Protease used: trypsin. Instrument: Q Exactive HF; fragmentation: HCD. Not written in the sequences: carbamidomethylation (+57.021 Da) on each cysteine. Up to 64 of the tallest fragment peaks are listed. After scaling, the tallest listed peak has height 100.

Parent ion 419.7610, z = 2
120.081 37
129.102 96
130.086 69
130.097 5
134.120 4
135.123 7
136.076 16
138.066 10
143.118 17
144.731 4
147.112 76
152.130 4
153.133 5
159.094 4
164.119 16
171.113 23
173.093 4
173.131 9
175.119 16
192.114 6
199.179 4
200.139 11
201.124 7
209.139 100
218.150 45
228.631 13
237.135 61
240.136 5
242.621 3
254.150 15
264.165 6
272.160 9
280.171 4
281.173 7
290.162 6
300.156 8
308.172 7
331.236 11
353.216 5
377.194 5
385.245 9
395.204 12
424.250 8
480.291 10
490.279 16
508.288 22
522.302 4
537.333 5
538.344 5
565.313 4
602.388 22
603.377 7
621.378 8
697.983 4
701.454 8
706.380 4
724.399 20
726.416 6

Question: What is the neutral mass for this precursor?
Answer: 837.507 Da, calculated as (m/z − 1.00728) × 2.

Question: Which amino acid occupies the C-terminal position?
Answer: Residue: lysine (K).

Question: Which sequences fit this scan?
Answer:
* HVASLLAK	very strong

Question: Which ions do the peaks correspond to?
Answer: [(129.102, "y1-H2O"), (130.086, "y1-NH3"), (143.118, "int VA-CO"), (147.112, "y1"), (171.113, "int VA"), (200.139, "y2-H2O"), (201.124, "y2-NH3"), (209.139, "a2"), (218.150, "y2"), (237.135, "b2"), (254.150, "int ASL-H2O"), (272.160, "int ASL"), (290.162, "b3-H2O"), (308.172, "b3"), (331.236, "y3"), (377.194, "b4-H2O"), (385.245, "int ASLL"), (395.204, "b4"), (480.291, "a5"), (490.279, "b5-H2O"), (508.288, "b5"), (602.388, "y6"), (621.378, "b6"), (701.454, "y7")]

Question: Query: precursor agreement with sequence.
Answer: m/z (calc) = 419.7609; error = +0.2 ppm.

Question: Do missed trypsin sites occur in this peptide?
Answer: No missed sites.

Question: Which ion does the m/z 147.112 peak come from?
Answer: m/z 147.112, ion y1, the last residue (K), charge 1+.